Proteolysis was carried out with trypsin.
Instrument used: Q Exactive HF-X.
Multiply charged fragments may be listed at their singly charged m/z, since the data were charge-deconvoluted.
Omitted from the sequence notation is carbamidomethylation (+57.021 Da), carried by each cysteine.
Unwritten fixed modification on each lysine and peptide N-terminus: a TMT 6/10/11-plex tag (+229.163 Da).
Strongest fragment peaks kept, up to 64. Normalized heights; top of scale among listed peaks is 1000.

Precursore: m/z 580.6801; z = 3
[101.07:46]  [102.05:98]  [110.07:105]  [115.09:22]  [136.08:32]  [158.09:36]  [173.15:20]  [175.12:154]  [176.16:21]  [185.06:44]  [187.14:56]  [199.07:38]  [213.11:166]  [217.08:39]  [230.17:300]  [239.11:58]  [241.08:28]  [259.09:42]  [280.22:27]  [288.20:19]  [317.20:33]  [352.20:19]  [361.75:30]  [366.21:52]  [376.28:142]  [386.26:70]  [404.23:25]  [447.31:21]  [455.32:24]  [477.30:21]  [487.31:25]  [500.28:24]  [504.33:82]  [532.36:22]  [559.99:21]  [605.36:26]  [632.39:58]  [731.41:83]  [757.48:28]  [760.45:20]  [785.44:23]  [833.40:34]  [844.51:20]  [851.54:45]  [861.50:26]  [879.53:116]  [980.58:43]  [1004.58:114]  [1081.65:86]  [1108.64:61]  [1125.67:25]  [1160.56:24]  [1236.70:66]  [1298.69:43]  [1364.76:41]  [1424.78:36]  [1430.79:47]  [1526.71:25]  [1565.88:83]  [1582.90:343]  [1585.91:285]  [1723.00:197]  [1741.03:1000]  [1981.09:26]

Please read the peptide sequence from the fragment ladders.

From precursor m/z 580.6801 and charge 3+, the neutral mass comes to 1739.018 Da.

y series, read from the C-terminus, beginning at water plus a proton (19.018):
y1 376.28: +357.26 = K(+229.16)
y2 504.33: +128.05 = Q
y3 632.39: +128.06 = Q
y4 760.45: +128.06 = Q
y5 861.50: +101.05 = T
From the final y ion to the full peptide (MH+): 878.53 = a stretch of undetermined residues

b ladder (N-terminus first), start = proton (1.007):
b? 879.53: +878.52 = a stretch of undetermined residues
b? 980.58: +101.05 = T
b? 1108.64: +128.06 = Q
b? 1236.70: +128.06 = Q
b? 1364.76: +128.06 = Q
End of the b ladder to MH+ - H2O: 357.26 = K(+229.16)

The steps fix <gap 878.52>TQQQK, where a mass stands for residues that they leave open.

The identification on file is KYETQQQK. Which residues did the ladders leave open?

878.52: [TMT6plex]-K[TMT6plex]YE, 878.527 by calculation
Total: 1739.019 Da calculated, 1739.018 Da from the precursor.

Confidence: 99%
Annotation: 376.28 y(1); 504.33 y(2); 632.39 y(3); 760.45 y(4); 861.50 y(5); 879.53 b(3); 980.58 b(4); 1108.64 b(5); 1236.70 b(6); 1364.76 b(7); 487.31 y(2)-NH3; 851.54 a(3); 101.07 immonium Q; 102.05 immonium E; 136.08 immonium Y; 230.17 cleaved tag